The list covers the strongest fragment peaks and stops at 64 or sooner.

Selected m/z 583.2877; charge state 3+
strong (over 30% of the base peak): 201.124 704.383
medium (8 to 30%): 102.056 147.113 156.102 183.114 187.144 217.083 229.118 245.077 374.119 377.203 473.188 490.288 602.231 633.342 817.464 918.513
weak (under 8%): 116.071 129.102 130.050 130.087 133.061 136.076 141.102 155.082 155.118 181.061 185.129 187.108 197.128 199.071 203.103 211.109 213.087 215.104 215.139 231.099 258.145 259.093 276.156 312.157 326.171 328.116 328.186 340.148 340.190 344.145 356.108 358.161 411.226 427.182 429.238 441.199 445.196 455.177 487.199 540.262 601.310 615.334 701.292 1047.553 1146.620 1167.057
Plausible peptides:
#1 DIDEEVETLAE(me)LTEK, probable
Modifications: methylation on E11
Chemical formula: C74H122N16O32
Calculated monoisotopic mass: 1746.8411 Da
Error: +0.1 ppm
Explained intensity: 87%
Bond coverage: 13 of 14
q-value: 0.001
Protein match: Trigger factor (tig, P80698)
Location: 257-271
Observed mass: 1746.841 Da
Stretches of unproven order: D1-I2
Peak annotations:
102.056 imm. E
129.102 y1-H2O
130.087 y1-NH3
147.113 y1
185.129 internal LA
187.108 internal AE(me)-CO
187.144 internal TL-CO
197.128 internal TL-H2O
201.124 a2
203.103 internal ET-CO
211.109 b2-H2O
213.087 internal ET-H2O
215.104 internal AE(me)
215.139 internal TL
217.083 internal DE-CO
229.118 b2
231.099 internal ET
245.077 internal DE
258.145 y2-H2O
259.093 internal EE
276.156 y2
328.186 internal LAE(me)
340.148 internal IDE-H2O
344.145 b3
356.108 internal DEE-H2O
358.161 internal IDE
374.119 internal DEE
377.203 y3
429.238 internal TLAE(me)
445.196 a4
455.177 b4-H2O
473.188 b4
487.199 internal IDEE
490.288 y4
602.231 b5
615.334 y5-H2O
633.342 y5
701.292 b6
704.383 y6
817.464 y7
918.513 y8
1047.553 y9
1146.620 y10

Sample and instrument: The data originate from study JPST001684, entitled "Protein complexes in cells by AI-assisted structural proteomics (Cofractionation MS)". Sample: Bacillus subtilis subsp. subtilis str. 168. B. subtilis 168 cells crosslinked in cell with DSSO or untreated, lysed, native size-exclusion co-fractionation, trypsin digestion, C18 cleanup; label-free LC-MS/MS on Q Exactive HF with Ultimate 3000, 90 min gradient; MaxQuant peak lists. Sample details: strain: 168. Cleavage enzyme: trypsin.